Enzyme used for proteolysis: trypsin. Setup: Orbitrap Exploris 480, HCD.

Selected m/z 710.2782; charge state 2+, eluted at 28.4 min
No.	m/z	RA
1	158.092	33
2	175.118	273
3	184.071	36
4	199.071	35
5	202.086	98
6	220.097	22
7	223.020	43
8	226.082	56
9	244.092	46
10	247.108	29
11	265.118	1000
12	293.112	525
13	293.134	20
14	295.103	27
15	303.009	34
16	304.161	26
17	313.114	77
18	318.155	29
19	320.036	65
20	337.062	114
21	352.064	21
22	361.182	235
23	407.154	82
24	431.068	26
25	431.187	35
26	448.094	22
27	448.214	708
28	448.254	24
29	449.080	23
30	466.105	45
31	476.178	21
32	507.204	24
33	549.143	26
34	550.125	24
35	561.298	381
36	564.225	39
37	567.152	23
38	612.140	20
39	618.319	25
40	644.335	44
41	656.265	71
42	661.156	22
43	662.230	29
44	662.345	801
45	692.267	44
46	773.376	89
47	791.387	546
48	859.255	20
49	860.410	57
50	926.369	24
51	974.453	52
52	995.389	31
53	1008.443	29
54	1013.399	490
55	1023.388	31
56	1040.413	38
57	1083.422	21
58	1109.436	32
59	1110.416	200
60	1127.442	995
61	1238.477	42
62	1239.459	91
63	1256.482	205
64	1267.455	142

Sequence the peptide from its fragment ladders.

Precursor at m/z 710.2782 and 2+, hence neutral mass 1418.542 Da.

Series: y; read from: C-terminus; start: water plus a proton (19.018):
y1 175.118: +156.100 = R
y2 304.161: +129.043 = E
y3 361.182: +57.021 = G
y4 448.214: +87.032 = S
y5 561.298: +113.084 = L/I
y6 662.345: +101.047 = T
y7 791.387: +129.042 = E
y8 1013.399: +222.012 = C(+119.00)
y9 1127.442: +114.043 = N
y10 1256.482: +129.040 = E
Beyond the last y ion, up to the whole peptide (MH+): 163.07 = Y

For the b series, read from the N-terminus and start from a proton (1.007):
b2 293.112: +292.105 = a gap consistent with E + Y
b3 407.154: +114.042 = N
b(n) 859.255: +452.101 = an unread stretch

So the match is YENC(cys)ETISGER, and its mass works out to 1418.544 Da. These steps cannot tell L from I.

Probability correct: 90%
Marked peaks: y1 = 175.12, y2 = 304.16, y3 = 361.18, y4 = 448.21, y5 = 561.30, y6 = 662.35, y7 = 791.39, y8 = 1013.40, y8²⁺ = 507.20, y9 = 1127.44, y9²⁺ = 564.23, y10 = 1256.48, b2 = 293.11, b3 = 407.15, b6 = 859.26, y1-NH3 = 158.09, y4-NH3 = 431.19, y6-H2O = 644.34, y7-H2O = 773.38, y8-H2O = 995.39, y9-H2O = 1109.44, y9-NH3 = 1110.42, y10-H2O = 1238.48, y10-NH3 = 1239.46, b4-NH3 = 612.14, a2 = 265.12, int. EN-H2O = 226.08, int. EN = 244.09, int. NC(cys) = 337.06, int. C(cys)E = 352.06, int. ENC(cys)-H2O = 448.09, int. ENC(cys) = 466.11, int. NC(cys)ET = 567.15